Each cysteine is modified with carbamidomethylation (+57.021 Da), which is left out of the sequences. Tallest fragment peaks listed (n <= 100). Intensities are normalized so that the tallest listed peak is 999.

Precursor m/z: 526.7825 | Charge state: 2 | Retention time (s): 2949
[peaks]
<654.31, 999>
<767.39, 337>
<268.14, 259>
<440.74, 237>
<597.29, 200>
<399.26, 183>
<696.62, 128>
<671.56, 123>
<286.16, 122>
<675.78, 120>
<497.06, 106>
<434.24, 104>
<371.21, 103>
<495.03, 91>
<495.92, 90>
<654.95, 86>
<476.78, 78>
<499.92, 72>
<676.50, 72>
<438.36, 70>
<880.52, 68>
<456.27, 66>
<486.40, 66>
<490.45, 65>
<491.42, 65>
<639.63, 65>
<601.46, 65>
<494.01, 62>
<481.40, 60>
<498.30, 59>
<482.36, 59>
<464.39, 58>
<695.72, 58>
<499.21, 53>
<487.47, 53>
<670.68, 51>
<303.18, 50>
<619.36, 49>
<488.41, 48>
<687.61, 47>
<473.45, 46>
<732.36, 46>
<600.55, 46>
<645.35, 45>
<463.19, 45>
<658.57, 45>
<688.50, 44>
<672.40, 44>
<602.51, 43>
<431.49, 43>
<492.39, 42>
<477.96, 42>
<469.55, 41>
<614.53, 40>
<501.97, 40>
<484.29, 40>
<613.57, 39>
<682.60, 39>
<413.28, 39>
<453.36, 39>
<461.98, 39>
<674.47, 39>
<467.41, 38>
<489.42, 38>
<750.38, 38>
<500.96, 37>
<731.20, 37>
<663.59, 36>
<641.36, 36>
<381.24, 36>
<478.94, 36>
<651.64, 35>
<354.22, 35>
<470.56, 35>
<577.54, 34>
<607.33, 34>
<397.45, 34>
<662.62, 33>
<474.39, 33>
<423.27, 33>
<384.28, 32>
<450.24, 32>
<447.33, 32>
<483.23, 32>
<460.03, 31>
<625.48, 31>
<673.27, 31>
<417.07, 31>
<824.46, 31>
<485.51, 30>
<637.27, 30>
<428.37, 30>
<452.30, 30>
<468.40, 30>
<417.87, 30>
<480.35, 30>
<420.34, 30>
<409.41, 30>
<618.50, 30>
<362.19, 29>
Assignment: ATILGYMQR - 99%
Modifications: none
Formula: C46H77N13O13S
Monoisotopic mass: 1051.5485 Da
Bonds covered: 6 of 8
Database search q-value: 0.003
Measured neutral mass: 1051.550 Da
Order not fixed by the main ion series: A1-T2, Q8-R9
Marked peaks:
* 286.16 = y2-NH3
* 303.18 = y2
* 381.24 = b4-H2O
* 399.26 = b4
* 434.24 = y3
* 440.74 = y7 2+
* 456.27 = b5
* 597.29 = y4
* 619.36 = b6
* 637.27 = y5-NH3
* 654.31 = y5
* 732.36 = b7-H2O
* 750.38 = b7
* 767.39 = y6

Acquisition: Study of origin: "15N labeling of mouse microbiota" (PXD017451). The study follows the in vivo turnover of gut microbiota proteins in mice by feeding a 15N-labelled diet and collecting stool over 10 time points. Heavy-labelled samples were mixed 1:1 with an unlabelled day 0 reference and analysed by metaproteomics with protein stable isotope probing. The digesting enzyme was trypsin. Instrument: LTQ Orbitrap Elite (fragmentation by CID).